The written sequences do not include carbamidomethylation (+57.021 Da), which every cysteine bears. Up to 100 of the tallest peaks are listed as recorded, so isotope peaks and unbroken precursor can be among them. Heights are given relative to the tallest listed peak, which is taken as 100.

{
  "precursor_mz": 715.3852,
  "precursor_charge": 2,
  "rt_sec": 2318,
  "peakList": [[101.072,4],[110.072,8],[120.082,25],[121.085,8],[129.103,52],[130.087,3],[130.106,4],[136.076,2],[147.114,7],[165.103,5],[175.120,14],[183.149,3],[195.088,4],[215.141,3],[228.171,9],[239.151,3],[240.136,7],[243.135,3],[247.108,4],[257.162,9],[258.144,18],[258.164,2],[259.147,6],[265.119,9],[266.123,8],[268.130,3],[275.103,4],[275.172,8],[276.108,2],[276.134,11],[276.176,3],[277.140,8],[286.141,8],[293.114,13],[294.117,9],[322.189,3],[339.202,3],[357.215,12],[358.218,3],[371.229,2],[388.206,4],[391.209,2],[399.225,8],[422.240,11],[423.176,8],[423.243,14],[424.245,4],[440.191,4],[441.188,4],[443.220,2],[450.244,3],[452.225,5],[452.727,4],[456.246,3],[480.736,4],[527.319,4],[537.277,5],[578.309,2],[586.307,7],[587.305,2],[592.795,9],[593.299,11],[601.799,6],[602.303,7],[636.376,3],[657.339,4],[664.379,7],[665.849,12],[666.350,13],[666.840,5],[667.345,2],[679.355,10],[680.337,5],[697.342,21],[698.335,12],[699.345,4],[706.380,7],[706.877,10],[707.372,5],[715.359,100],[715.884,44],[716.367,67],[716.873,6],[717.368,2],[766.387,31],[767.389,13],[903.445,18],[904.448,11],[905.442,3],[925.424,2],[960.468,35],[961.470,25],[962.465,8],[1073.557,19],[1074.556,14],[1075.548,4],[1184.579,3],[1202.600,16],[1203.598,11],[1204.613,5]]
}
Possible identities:
  VKELGHSTQQFR, probability 0.99
Modified residues: none | Elemental formula: C62H100N20O19 | Theoretical neutral mass: 1428.7474 Da | Precursor error: +5.9 ppm | Intensity explained: 47% | Cleavages seen: 11 of 11 | Protein: Breast cancer anti-estrogen resistance protein 1 (BCAR1, P56945) | Residues: 850-861 | Protein's organism: Homo sapiens
Peaks accounted for:
mz,ion
960.468,y8
766.387,y6
120.082,imm(F)
961.470,y8 M+1
1073.557,y9
258.144,internal KE
903.445,y7
1202.600,y10
175.120,y1
1074.556,y9 M+1
767.389,y6 M+1
666.350,y11^2 M+1
357.215,b3
665.849,y11^2
593.299,y10-H2O^2 M+1
904.448,y7 M+1
276.134,internal QF
1203.598,y10 M+1
679.355,y5
706.877,parent-NH3^2
228.171,b2
592.795,y10-H2O^2
962.465,y8 M+2
110.072,imm(H)
706.380,parent-H2O^2
240.136,internal KE-H2O
602.303,y10^2 M+1
664.379,b6
601.799,y10^2
259.147,internal KE M+1
537.277,y9^2
707.372,parent-NH3^2 M+1
452.225,y7^2
527.319,b5
657.339,y11-NH3^2
480.736,y8^2
101.072,imm(Q)
195.088,internal GH
452.727,y7^2 M+1
243.135,internal EL
1184.579,y10-H2O
450.244,y3
215.141,internal EL-CO
339.202,b3-H2O
358.218,b3 M+1
322.189,y2
371.229,internal KEL
443.220,y7-H2O^2
578.309,y4

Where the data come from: Derived from Homo sapiens. Sample details: material: cell line; strain: IOSE397. The peptides come from proteins digested with trypsin. How were the ions fragmented? By HCD.